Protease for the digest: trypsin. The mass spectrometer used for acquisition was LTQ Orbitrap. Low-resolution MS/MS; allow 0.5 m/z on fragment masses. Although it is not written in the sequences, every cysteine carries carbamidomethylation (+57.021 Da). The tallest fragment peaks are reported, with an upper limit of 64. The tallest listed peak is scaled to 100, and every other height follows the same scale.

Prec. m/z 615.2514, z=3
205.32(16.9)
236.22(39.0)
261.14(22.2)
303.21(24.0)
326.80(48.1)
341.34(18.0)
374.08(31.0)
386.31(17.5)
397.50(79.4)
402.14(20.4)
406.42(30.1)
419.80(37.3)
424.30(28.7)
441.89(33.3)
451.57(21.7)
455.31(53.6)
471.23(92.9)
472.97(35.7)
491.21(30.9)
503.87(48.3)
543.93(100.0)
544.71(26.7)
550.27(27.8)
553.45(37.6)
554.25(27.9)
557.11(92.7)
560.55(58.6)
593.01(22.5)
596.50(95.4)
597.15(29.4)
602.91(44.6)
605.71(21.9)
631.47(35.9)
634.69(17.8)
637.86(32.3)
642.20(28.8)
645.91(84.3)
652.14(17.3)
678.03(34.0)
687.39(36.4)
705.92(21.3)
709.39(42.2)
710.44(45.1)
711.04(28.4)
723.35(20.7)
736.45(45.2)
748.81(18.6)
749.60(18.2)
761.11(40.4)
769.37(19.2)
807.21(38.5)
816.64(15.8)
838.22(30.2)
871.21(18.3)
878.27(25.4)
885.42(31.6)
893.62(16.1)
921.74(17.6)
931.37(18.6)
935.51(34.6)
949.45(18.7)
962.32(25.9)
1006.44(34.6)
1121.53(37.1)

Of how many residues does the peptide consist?
18 amino acid residues.

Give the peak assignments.
303.21 is y3 +AGR | 374.08 is y4 +A | 471.23 is y5 +P | 652.14 is y6 +T[+79.9663] | 723.35 is y7 +A | 838.22 is y8 +D | 455.31 is y9++ +A | 491.21 is y10++ +A | 645.91 is y14++ | 736.45 is y15++ +T[+79.9663] | 935.51 is b9 | 1006.44 is b10 +A | 503.87 is b10++ | 1121.53 is b11 +D | 406.42 is y9-H3PO4++ | 709.39 is b7-H3PO4 | 807.21 is b7 or b16++

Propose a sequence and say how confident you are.
WDAT[+79.9663]PGVGAADAT[+79.9663]PAAGR (almost certain, 99%)

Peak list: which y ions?
y3, y4, y5, y6, y7, y8, y9, y10, y14 and y15.

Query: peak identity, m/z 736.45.
At m/z 736.45 the ion is y15++, which denotes the last 15 residues (TPGVGAADATPAAGR), charge 2+.

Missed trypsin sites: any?
No site was missed.

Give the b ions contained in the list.
b9, b10 and b11.